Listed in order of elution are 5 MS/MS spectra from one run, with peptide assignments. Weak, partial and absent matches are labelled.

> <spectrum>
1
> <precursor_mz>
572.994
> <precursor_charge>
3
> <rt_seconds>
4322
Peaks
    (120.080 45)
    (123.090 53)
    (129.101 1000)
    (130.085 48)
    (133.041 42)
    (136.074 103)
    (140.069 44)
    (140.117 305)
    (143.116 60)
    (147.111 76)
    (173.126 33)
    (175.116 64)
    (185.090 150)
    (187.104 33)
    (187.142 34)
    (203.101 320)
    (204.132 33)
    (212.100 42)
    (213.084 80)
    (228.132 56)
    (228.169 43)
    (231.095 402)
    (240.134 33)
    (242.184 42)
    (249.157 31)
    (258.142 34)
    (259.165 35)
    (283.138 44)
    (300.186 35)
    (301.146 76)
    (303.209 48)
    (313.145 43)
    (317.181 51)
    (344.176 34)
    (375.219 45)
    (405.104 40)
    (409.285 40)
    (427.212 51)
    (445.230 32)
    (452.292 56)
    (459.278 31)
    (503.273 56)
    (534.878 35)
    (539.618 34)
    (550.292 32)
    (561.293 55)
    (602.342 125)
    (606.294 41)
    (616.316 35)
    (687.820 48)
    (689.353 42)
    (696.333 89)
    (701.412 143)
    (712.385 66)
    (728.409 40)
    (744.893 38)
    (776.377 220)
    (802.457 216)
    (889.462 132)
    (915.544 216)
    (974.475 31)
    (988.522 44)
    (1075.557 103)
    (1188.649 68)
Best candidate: VKNSVISVISQEEKR isolated at M+1 (confidence 0.90)
Peaks accounted for:
175.116 y1
228.169 b2
303.209 y2
445.230 y7^2+
561.293 y4
689.353 y5
744.893 y13^2+
776.377 y6
889.462 y7
988.522 y8
1075.557 y9
1188.649 y10

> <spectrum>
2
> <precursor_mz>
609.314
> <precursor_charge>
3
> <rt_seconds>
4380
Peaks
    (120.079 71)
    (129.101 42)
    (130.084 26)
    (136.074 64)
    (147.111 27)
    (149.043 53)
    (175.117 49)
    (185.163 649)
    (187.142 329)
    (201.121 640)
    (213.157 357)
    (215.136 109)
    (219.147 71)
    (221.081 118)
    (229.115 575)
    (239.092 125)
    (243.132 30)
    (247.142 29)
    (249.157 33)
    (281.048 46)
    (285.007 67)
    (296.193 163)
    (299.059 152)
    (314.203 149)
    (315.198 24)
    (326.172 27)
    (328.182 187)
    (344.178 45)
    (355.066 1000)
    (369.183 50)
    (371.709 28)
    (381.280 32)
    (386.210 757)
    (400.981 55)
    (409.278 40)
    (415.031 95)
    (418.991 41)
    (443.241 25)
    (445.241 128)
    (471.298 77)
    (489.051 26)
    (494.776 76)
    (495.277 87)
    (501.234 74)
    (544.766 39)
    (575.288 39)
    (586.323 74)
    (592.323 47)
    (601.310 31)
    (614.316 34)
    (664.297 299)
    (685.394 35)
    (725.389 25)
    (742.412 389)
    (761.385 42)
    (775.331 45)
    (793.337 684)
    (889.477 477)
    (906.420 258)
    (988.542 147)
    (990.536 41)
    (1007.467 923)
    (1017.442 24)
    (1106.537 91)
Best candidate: DIYGRIVTIEYDPNR isolated at M+2 (confidence 0.99)
Peaks accounted for:
136.074 Imm-Y
175.117 y1
185.163 internal IV-28
187.142 internal TI-28
201.121 a2
213.157 internal IV
215.136 internal TI
229.115 b2
243.132 internal IE
296.193 internal IVT-18
314.203 internal IVT
344.178 internal TIE
369.183 y3-17
386.210 y3
443.241 internal VTIE
501.234 y4
544.766 y9-18^2+
601.310 y10-18^2+
664.297 y5
775.331 y6-18
793.337 y6
906.420 y7
1007.467 y8
1106.537 y9

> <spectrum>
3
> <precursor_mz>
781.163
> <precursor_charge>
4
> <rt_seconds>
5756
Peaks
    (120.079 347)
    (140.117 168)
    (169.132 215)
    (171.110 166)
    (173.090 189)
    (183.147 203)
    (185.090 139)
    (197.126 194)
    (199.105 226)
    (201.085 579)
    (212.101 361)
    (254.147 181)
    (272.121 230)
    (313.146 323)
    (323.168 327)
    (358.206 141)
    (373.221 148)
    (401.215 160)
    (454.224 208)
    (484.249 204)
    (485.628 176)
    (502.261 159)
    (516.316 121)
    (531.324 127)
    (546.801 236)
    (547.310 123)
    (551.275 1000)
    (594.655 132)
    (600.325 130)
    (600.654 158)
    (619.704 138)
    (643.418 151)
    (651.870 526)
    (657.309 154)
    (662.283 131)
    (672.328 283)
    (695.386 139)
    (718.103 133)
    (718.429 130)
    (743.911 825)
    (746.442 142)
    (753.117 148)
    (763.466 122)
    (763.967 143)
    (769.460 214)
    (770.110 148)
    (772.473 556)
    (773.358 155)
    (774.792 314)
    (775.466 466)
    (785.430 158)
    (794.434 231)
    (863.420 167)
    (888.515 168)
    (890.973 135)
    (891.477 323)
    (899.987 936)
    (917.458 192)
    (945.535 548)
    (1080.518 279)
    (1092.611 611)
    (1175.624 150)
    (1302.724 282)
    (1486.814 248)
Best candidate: AEAPVGFTPPQLDPNTPSPIFGGSTGGLLRK (confidence 0.90)
Peaks accounted for:
120.079 Imm-F
169.132 internal PV-28
171.110 internal GL
173.090 a2
185.090 internal PS
197.126 internal PV
199.105 internal TP
201.085 b2
212.101 internal PN
254.147 internal PVG
272.121 b3
313.146 internal PNT
323.168 internal PPQ
358.206 internal PIF
401.215 internal PVGF
454.224 internal PQLD
502.261 internal PVGFT
546.801 y11^2+
551.275 internal PPQLD
600.325 y18^3+
600.654 y18^3+ isotope
643.418 y6
651.870 y13^2+
672.328 b7
695.386 y14^2+
743.911 y15^2+
785.430 y16-18^2+
794.434 y16^2+
888.515 y9
890.973 y18-18^2+
891.477 y18-17^2+
899.987 y18^2+
945.535 y10
1092.611 y11
1302.724 y13
1486.814 y15

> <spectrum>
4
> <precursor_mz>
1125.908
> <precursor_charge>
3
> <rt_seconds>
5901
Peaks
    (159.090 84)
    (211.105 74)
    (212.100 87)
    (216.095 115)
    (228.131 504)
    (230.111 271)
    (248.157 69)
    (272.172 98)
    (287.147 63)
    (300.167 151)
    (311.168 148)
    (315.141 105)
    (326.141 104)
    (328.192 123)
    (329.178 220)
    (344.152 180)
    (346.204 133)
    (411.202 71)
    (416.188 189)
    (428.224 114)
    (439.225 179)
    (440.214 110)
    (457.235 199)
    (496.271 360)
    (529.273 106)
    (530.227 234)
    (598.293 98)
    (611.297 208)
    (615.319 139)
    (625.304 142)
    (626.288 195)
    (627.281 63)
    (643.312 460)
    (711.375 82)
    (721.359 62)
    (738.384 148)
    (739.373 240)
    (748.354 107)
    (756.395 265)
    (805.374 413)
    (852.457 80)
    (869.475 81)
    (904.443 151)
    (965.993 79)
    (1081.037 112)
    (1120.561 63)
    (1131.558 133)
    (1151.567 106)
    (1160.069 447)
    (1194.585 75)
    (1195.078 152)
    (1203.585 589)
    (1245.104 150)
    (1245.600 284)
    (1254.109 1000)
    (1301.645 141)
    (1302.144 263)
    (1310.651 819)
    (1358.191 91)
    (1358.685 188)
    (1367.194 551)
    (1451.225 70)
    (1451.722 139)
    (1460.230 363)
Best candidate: WQTLIEAHVDVKTTDSYTLRMFC[Carbamidomethyl]IAFTK isolated at M+1 (confidence 0.70); alternatively another sequence or form (confidence 0.30)
Peaks accounted for:
159.090 Imm-W
248.157 y2
287.147 a2
315.141 b2
416.188 b3
529.273 b4
721.359 y6-18
739.373 y6
904.443 b16-17^2+
1245.104 b21^2+
1245.600 b21^2+ isotope

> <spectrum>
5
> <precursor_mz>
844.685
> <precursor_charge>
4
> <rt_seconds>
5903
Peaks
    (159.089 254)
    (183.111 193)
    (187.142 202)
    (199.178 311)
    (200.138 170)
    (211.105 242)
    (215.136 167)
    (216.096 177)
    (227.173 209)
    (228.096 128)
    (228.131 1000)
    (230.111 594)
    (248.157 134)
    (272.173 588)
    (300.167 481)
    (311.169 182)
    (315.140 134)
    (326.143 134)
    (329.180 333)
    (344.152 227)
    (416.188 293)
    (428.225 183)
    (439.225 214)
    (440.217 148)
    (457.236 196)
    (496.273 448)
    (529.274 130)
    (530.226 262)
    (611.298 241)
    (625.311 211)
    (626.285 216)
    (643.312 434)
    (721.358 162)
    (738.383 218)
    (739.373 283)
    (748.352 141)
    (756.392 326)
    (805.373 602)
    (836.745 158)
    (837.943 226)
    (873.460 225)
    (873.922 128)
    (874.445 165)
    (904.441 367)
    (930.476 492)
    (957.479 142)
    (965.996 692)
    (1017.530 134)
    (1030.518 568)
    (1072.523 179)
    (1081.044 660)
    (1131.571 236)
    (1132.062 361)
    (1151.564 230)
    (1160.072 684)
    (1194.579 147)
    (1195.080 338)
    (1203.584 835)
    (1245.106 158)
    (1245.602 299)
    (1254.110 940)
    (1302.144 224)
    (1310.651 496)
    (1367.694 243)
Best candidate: WQTLIEAHVDVKTTDSYTLRMFC[Carbamidomethyl]IAFTK isolated at M+1 (confidence 0.60); alternatively another sequence or form (confidence 0.40)
Peaks accounted for:
159.089 Imm-W
248.157 y2
315.140 b2
416.188 b3
529.274 b4
721.358 y6-18
739.373 y6
904.441 b16-17^2+
1245.106 b21^2+
1245.602 b21^2+ isotope

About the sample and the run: Experimental condition: organism: Nicotiana benthamiana. enzyme=trypsin. Fragmentation: HCD; instrument: Orbitrap Exploris 480.